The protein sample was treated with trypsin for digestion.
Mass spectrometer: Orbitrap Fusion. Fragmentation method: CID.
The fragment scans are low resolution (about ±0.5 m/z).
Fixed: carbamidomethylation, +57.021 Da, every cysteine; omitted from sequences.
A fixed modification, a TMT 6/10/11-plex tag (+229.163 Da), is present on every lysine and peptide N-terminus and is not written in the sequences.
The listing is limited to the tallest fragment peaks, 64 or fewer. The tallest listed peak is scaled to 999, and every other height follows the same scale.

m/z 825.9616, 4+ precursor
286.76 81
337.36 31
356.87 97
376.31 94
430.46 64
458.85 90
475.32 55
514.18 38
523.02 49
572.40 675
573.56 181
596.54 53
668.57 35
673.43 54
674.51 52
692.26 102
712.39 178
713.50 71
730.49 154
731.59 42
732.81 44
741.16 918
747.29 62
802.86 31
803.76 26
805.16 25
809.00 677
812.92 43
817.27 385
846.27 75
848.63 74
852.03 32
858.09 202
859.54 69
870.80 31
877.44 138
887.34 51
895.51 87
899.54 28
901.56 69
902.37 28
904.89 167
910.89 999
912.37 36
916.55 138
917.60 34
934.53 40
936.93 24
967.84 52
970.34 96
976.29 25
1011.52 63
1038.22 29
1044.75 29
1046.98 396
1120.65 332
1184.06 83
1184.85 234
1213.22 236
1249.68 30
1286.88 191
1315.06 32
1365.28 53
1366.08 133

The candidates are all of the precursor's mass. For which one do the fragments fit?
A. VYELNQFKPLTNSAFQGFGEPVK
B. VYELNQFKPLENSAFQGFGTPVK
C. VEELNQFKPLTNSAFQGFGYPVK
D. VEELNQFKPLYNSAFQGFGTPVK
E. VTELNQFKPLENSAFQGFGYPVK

B. Counting the matched b and y ions gives 11 for A, 21 for B, 6 for C, 17 for D and 11 for E.

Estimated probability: 99%
What each peak is: 910.89 y(15)^2 or b(11)^2, 741.16 b(8)^2 or y(12)^2, 572.40 y(3), 1046.98 b(14)^2, 573.56 y(3)+i, 712.39 y(5)-H2O, 730.49 y(5), 916.55 y(7)-H2O, 877.44 y(6), 376.31 y(1), 1184.06 b(16)^2, 286.76 y(3)^2, 848.63 b(5), 859.54 y(6)-H2O, 475.32 y(2), 673.43 y(4), 1365.28 b(20)^2, 967.84 b(12)^2, 731.59 y(5)+i, 934.53 y(7), 337.36 y(4)^2